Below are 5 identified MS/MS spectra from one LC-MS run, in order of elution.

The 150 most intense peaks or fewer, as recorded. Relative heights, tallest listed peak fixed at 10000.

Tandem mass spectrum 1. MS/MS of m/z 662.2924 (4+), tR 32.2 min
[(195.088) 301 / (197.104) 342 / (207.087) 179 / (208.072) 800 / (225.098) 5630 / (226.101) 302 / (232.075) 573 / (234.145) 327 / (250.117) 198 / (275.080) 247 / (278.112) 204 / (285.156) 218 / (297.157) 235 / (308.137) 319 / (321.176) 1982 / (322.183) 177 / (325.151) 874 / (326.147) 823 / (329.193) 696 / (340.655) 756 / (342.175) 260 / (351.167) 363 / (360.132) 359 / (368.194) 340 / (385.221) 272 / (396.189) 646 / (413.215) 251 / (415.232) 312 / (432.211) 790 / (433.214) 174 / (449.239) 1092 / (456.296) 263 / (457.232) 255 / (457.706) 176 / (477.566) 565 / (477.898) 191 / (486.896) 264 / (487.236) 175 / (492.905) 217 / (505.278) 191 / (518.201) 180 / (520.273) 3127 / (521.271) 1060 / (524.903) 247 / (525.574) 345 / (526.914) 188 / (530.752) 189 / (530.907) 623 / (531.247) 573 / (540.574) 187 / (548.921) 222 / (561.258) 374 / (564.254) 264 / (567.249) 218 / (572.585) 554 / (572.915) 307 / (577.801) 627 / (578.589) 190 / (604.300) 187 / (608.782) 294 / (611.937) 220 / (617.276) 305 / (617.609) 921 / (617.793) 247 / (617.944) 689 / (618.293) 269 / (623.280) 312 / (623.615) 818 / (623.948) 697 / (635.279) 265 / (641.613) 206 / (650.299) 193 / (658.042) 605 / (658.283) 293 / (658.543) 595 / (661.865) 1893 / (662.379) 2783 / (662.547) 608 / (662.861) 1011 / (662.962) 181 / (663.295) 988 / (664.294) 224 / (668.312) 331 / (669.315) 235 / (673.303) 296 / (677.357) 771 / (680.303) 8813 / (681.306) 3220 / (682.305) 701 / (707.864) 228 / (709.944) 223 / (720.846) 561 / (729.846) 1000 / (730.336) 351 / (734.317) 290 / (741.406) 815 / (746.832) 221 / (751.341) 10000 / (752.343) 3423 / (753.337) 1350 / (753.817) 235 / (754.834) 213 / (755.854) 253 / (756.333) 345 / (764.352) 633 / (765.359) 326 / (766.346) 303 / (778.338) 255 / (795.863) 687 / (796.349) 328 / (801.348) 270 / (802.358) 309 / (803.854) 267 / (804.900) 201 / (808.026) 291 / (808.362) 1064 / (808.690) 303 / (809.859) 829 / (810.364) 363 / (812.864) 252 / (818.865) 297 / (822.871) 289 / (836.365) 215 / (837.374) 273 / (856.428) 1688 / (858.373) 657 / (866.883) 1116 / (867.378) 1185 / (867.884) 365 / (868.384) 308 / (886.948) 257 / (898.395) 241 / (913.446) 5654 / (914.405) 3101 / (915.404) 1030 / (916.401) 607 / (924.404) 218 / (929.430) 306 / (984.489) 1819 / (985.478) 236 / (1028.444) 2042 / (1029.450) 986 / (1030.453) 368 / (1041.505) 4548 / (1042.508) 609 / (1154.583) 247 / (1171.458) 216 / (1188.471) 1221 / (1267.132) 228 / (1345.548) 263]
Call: SHTGERPYKC(+57.02)ELC(+57.02)NYAC(+57.02)AQSSK
Estimated probability: 99%
Competing matches: -
Chemical formula: C108H168N34O38S3; Precursor error: -0.6 ppm
Assignments: 234.15 y2, 321.18 y3, 449.24 y4, 520.27 y5, 680.30 y6, 340.66 y6(2+), 751.34 y7, 914.41 y8, 457.71 y8(2+), 1028.44 y9, 1188.47 y10, 808.03 y20(3+), 225.10 b2, 326.15 b3, 668.31 b6, 608.78 b10(2+), 673.30 b11(2+), 729.85 b12(2+), 486.90 b12(3+), 809.86 b13(2+), 866.88 b14(2+), 432.21 y4-NH3, 734.32 y7-NH3, 1171.46 y10-NH3, 207.09 b2-H2O, 308.14 b3-H2O, 650.30 b6-H2O, 720.85 b12-H2O(2+), 801.35 b13-NH3(2+), 858.37 b14-NH3(2+), 197.10 a2, 658.04 parent-NH3(4+), 232.08 internal-AC(+57.02), 250.12 internal-NY-CO, 275.08 internal-C(+57.02)N, 278.11 internal-NY, 360.13 internal-C(+57.02)AQ, 226.10 b2 iso1, 433.21 y4-NH3 iso1, 521.27 y5 iso1, 669.32 b6 iso1, 681.31 y6 iso1, 682.31 y6 iso2, 752.34 y7 iso1, 810.36 b13(2+) iso1, 867.38 b14(2+) iso1, 867.88 b14(2+) iso2, 868.38 b14(2+) iso3, 915.40 y8 iso1, 916.40 y8 iso2, 1029.45 y9 iso1, 1030.45 y9 iso2

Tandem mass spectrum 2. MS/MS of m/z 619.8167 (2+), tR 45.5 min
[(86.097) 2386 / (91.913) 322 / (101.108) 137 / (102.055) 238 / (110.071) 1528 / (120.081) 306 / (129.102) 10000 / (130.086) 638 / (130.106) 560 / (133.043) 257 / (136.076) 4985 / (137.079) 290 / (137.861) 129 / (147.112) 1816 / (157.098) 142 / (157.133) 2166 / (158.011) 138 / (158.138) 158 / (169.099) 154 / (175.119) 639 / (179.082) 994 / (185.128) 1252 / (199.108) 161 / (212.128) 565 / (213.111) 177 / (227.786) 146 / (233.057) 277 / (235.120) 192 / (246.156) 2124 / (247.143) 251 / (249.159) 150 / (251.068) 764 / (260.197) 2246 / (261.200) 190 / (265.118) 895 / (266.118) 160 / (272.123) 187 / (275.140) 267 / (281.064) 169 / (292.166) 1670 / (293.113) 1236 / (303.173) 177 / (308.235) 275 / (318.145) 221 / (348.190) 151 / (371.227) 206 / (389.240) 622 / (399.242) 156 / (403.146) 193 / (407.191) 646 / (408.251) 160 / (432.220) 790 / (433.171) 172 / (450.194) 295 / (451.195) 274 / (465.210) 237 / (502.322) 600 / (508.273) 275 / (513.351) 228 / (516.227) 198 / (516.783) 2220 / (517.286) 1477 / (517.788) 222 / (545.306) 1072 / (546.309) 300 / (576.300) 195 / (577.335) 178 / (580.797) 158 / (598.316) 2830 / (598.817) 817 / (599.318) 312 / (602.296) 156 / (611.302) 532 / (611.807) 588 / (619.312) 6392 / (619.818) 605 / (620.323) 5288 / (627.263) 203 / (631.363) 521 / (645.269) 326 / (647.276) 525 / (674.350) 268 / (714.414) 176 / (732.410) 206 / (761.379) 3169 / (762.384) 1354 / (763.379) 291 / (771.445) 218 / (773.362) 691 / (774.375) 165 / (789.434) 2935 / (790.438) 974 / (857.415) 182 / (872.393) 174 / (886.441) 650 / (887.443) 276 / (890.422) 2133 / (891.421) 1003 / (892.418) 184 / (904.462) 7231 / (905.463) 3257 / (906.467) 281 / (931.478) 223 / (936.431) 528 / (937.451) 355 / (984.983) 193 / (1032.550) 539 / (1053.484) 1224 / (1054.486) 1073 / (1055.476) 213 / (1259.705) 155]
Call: (+43.01)-YKDGTELELK
Estimated probability: 99%
Competing matches: -
Chemical formula: C54H87N13O20; Precursor error: -0.1 ppm
Assignments: 147.11 y1, 260.20 y2, 389.24 y3, 502.32 y4, 631.36 y5, 732.41 y6, 789.43 y7, 904.46 y8, 1032.55 y9, 516.78 y9(2+), 450.19 b3, 129.10 y1-H2O, 130.09 y1-NH3, 371.23 y3-H2O, 886.44 y8-H2O, 508.27 y9-NH3(2+), 318.15 b2-NH3, 433.17 b3-NH3, 179.08 a1, 611.30 parent-NH3(2+), 619.82 parent(2+), 403.15 internal-DGTE, 86.10 Imm-L/I, 101.11 Imm-K, 102.06 Imm-E, 136.08 Imm-Y, 130.11 y1-H2O iso1, 137.08 Imm-Y iso1, 261.20 y2 iso1, 517.29 y9(2+) iso1, 517.79 y9(2+) iso2, 611.81 parent-NH3(2+) iso1, 790.44 y7 iso1, 887.44 y8-H2O iso1, 905.46 y8 iso1, 906.47 y8 iso2

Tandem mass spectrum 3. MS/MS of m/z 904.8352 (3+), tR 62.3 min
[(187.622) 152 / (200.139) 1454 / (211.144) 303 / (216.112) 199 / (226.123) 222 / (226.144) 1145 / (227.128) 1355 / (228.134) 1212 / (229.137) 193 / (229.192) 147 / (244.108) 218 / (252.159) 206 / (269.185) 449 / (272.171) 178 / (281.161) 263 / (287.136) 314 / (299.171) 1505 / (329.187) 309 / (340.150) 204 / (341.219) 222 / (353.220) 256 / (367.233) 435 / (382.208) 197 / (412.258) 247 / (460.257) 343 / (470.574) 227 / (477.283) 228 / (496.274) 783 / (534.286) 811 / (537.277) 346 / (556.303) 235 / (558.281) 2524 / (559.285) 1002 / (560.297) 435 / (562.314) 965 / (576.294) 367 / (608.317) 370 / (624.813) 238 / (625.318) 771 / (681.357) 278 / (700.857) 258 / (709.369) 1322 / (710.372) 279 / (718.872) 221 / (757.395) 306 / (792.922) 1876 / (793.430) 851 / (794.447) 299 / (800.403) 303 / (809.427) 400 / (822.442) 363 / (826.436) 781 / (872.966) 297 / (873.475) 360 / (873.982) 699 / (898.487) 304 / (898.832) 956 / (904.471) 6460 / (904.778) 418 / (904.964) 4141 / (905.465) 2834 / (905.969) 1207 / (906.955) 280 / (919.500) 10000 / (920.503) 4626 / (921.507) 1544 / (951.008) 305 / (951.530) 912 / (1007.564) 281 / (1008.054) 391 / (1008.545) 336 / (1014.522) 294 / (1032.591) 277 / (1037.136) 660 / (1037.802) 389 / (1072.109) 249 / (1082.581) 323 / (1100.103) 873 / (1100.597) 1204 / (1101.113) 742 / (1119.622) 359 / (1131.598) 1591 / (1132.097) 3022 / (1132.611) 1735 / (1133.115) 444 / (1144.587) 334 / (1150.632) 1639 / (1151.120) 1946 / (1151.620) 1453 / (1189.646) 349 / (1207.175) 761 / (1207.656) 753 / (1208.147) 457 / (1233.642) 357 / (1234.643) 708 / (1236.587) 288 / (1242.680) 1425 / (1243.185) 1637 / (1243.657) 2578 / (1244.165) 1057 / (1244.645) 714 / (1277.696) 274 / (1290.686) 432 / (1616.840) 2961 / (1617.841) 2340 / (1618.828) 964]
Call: QVAITGQLGVKPQTGNSIPLTATNFR via the M+1 peak
Estimated probability: 90%
Competing matches: -
Chemical formula: C119H199N35O37
Assignments: 537.28 y4, 608.32 y5, 709.37 y6, 822.44 y7, 919.50 y8, 460.26 y8(2+), 1032.59 y9, 1119.62 y10, 1233.64 y11, 1290.69 y12, 1616.84 y15, 872.97 y16(2+), 951.01 y18(2+), 1007.56 y19(2+), 1100.10 y21(2+), 1150.63 y22(2+), 1207.18 y23(2+), 1242.68 y24(2+), 228.13 b2, 299.17 b3, 412.26 b4, 800.40 y15-NH3(2+), 281.16 b3-H2O, 496.27 b5-NH3, 681.36 b7-NH3, 794.45 b8-NH3, 200.14 a2, 898.49 parent-H2O(3+), 898.83 parent-NH3(3+), 211.14 internal-IP, 287.14 internal-TGQ, 229.14 b2 iso1, 710.37 y6 iso1, 873.48 y16(2+) iso1, 873.98 y16(2+) iso2, 920.50 y8 iso1, 921.51 y8 iso2, 1100.60 y21(2+) iso1, 1234.64 y11 iso1, 1243.19 y24(2+) iso1, 1617.84 y15 iso1

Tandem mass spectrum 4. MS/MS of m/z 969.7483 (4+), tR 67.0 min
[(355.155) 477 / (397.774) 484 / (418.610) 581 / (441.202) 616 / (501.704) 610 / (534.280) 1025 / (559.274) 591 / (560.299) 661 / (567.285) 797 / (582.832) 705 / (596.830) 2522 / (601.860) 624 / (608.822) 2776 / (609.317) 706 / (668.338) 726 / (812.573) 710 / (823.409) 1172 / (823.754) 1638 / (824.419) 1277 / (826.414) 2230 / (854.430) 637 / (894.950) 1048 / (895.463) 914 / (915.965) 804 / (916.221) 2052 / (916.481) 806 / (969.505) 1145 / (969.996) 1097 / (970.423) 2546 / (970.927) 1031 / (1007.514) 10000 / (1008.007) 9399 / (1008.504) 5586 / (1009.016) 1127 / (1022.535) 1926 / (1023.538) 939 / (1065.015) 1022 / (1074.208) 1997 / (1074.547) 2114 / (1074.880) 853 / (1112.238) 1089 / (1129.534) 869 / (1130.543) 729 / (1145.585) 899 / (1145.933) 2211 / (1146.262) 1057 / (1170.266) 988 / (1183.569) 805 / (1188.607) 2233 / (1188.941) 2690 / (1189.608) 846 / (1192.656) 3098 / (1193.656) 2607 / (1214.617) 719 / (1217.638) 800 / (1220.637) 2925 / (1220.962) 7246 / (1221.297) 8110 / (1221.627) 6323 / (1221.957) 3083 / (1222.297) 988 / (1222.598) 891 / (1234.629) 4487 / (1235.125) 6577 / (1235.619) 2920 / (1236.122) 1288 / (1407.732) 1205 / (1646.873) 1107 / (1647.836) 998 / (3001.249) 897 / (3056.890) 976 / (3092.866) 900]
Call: TNPGATLSMRPAPIPIEDPEWRQTPPPVSATSGTFR via the M+1 peak
Estimated probability: 90%
Competing matches: -
Chemical formula: C171H268N48O53S
Assignments: 567.29 y5, 668.34 y6, 826.41 y8, 1022.54 y10, 560.30 y11(2+), 608.82 y12(2+), 1007.51 y18(2+), 1065.02 y19(2+), 1129.53 y20(2+), 1234.63 y22(2+), 823.41 y22(3+), 1074.21 y29(3+), 1145.59 y31(3+), 1220.64 y34(3+), 441.20 b5, 1407.73 b14, 1023.54 y10 iso1, 1074.55 y29(3+) iso1, 1074.88 y29(3+) iso2, 1220.96 y34(3+) iso1, 1221.30 y34(3+) iso2, 1221.63 y34(3+) iso3, 1235.13 y22(2+) iso1, 1235.62 y22(2+) iso2, 1236.12 y22(2+) iso3

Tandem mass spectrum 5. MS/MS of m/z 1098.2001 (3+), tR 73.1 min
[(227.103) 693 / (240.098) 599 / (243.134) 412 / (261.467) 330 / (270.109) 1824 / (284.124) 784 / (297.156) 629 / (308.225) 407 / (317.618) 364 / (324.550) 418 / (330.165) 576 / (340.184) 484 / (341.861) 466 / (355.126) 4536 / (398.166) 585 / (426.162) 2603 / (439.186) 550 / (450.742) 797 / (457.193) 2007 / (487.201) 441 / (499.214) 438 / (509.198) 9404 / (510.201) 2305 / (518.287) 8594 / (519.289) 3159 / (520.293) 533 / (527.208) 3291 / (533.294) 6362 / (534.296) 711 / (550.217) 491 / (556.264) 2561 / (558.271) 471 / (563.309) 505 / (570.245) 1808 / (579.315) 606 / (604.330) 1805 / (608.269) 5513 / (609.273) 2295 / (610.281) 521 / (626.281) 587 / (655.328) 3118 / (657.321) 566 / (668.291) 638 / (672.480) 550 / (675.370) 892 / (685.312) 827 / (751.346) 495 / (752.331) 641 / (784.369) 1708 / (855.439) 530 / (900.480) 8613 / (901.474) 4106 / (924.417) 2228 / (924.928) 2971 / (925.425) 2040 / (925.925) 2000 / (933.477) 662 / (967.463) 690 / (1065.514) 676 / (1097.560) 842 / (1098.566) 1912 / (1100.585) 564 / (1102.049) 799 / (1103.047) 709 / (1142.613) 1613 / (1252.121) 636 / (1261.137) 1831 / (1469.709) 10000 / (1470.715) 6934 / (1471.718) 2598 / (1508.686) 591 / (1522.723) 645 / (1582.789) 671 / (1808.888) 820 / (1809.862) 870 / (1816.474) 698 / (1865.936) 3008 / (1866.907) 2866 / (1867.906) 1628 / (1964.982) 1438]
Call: QQDATVEPETEVVGPELPDDLEPQAAPTSTK via the M+1 peak
Estimated probability: 85%
Competing matches: Q(+0.98)QDATVEPETEVVGPELPDDLEPQAAPTSTK (5%)
Chemical formula: C140H223N35O56
Assignments, taking the likeliest candidate: 533.29 y5, 604.33 y6, 675.37 y7, 900.48 y9, 450.74 y9(2+), 1142.61 y11, 1469.71 y14, 1582.79 y15, 1808.89 y17, 1865.94 y18, 933.48 y18(2+), 1964.98 y19, 1252.12 y24-NH3(2+), 240.10 b2-NH3, 355.13 b3-NH3, 426.16 b4-NH3, 527.21 b5-NH3, 626.28 b6-NH3, 227.10 internal-EP, 243.13 internal-EL, 284.12 internal-GPE, 297.16 internal-PQA, 330.17 internal-TVE, 340.18 internal-PEL, 457.19 internal-EPET, 556.26 internal-PETEV, 570.25 internal-PDDLE, 655.33 internal-PETEVV, 534.30 y5 iso1, 1470.72 y14 iso1, 1471.72 y14 iso2

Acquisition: Organism(s): Homo sapiens. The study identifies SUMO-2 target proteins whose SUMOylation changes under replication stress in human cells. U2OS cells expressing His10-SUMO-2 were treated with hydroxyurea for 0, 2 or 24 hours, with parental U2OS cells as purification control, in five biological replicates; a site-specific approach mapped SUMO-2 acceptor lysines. The sample: strain: U2OS; treatment: untreated; time: 0 h; extract: His10-SUMO-2 conjugate purification (denaturing). Digestion of the proteins employed trypsin. Peptides were fragmented with HCD.